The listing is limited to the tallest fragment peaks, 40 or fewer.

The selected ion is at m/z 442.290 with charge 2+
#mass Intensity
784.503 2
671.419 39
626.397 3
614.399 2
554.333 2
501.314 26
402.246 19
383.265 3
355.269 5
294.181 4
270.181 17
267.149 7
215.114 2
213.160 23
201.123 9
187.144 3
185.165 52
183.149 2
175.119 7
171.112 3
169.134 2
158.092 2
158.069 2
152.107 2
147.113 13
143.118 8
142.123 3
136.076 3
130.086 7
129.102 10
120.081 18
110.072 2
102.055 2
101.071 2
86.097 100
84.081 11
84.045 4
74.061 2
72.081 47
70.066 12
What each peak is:
| m/z | ion |
|---|---|
| 86.10 | immonium L/I |
| 185.17 | a(2) |
| 72.08 | immonium V |
| 671.42 | y(7) |
| 501.31 | y(5) |
| 213.16 | b(2) |
| 402.25 | y(4) |
| 270.18 | b(3) |
| 143.12 | internal LG-28 |
| 175.12 | y(1) |
| 355.27 | a(4) |
| 383.27 | b(4) |
| 171.11 | internal LG |
| 215.11 | y(2)-17 |
| 614.40 | y(6) |
| 784.50 | y(8) |
| 158.09 | y(1)-17 |
ID: VLGIVGLGR
P(correct): 99%
PTMs: none; Elemental formula: C40H74N12O10; Theoretical neutral mass: 882.5651 Da; Share of listed intensity explained: 74%; Cleavages seen: 6 of 8; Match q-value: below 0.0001; Precursor neutral mass: 882.565 Da

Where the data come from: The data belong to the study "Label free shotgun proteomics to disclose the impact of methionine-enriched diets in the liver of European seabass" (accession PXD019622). The sample originates from Dicentrarchus labrax. The sample: material: liver; time: 85 days of feeding. Proteolysis: trypsin. MS used: Q Exactive.